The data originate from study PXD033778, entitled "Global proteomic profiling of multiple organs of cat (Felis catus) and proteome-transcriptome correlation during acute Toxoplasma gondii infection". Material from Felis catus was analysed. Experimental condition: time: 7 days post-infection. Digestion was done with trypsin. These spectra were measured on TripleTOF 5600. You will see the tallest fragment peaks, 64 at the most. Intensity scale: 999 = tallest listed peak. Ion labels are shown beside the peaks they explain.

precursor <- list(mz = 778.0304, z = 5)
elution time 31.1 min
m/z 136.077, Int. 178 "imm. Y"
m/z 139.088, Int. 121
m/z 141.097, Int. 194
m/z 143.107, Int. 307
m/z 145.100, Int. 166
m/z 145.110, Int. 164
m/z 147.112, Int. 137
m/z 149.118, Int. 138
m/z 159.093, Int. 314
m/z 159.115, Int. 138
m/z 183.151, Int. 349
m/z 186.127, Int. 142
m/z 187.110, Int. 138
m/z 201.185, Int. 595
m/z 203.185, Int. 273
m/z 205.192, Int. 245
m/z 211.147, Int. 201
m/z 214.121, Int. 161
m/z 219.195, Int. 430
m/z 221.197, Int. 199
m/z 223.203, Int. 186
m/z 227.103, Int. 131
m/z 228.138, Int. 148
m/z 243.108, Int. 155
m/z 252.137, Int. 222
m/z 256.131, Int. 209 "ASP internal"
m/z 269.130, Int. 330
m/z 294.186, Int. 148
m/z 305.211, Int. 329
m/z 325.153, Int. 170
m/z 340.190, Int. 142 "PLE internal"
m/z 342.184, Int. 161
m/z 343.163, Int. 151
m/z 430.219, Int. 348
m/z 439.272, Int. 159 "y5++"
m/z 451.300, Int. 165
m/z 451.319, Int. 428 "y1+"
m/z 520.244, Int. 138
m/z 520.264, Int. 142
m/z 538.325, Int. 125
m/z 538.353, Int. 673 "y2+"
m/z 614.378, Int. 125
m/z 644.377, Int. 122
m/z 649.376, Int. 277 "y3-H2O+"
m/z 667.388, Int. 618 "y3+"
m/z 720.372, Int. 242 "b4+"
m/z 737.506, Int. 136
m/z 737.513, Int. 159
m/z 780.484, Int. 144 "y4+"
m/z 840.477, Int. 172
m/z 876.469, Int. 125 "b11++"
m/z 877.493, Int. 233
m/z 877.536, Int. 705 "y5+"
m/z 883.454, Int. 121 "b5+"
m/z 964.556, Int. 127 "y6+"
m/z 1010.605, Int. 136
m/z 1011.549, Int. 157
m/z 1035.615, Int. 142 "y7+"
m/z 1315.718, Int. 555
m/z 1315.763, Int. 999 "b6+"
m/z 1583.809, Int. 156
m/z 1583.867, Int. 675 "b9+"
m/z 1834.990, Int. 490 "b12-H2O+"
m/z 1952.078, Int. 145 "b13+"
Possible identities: {"[iTRAQ8plex]-TGQEYK[iTRAQ8plex]PGNPATVVQNVSSVSVASPLESK[iTRAQ8plex]": "highly likely, 90%"}
Modifications: an iTRAQ 8-plex tag on the N-terminus, an iTRAQ 8-plex tag on K6 and an iTRAQ 8-plex tag on K29
Molecular formula: C149[13C]21H281N44[15N]3O55
Theoretical neutral mass: 3885.1252 Da
Error: -2.5 ppm
Matched intensity: 41%
Bond coverage: 13 of 28
Protein match: Glutamate--tRNA ligase (EPRS1, A0ABI7W2Q3)
Protein positions: 802-830
Species: Felis catus
Measured neutral mass: 3885.116 Da